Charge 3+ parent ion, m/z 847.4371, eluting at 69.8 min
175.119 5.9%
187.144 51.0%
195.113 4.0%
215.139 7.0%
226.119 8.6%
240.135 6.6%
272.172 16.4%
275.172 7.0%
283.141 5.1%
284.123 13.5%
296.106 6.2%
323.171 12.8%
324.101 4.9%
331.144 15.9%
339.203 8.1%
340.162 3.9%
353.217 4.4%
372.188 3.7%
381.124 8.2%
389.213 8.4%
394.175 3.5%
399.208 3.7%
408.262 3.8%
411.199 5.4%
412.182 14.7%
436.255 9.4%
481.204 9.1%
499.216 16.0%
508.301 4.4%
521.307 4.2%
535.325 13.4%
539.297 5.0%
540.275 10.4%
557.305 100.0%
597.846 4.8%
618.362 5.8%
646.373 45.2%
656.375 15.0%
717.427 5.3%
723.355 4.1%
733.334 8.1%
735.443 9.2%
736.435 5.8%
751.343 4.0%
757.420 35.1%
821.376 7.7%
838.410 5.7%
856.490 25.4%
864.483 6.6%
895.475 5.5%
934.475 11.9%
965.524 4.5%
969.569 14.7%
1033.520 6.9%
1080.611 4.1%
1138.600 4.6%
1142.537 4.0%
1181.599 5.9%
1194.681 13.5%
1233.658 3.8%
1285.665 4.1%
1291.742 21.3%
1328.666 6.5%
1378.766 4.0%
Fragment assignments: y3 +GAK 275.172, y4 +N 389.213, y4(2+) 195.113, y6 +PA 557.305, y7 +V 656.375, y8 +T 757.420, y9 +V 856.490, y10 +L 969.569, y12 +PQ 1194.681, y12(2+) 597.846, y13 +P 1291.742, y13(2+) 646.373, y14 +S 1378.766, y18(2+) 895.475, b3 +GLC(+57.02) 331.144, b7 751.343, y4-NH3 372.188, y6-NH3 540.275, y11-NH3 1080.611, b7-H2O 733.334, a7 723.355, int. PQ 226.119, int. PAN 283.141, int. PGE 284.123, int. C(+57.02)Y-CO 296.106, int. PPQ 323.171, int. C(+57.02)Y 324.101, int. PQL 339.203, int. PANG 340.162, int. C(+57.02)YG 381.124, int. PANGA 411.199, int. PGEQ 412.182, int. PPQL 436.255, int. PGEQS 499.216, int. PPQLV 535.325
Best hit: GLC(+57.02)YGSLPGEQSPPQLVTVPANGAK, good
Monoisotopic mass: 2539.2741 Da
Share of listed intensity explained: 68%
Cleavages seen: 12 of 24
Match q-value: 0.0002
Protein: Alpha-2-macroglobulin domain-containing protein (DPMN_187017, A0A9D4DPQ8)
Residues: 468-492
Taxon: Dreissena polymorpha
Precursor neutral mass: 2539.289 Da

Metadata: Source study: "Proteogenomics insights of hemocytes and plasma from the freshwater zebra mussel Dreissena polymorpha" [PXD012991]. The sample material stems from Dreissena polymorpha. For digestion, trypsin was used. MS instrument: Q Exactive.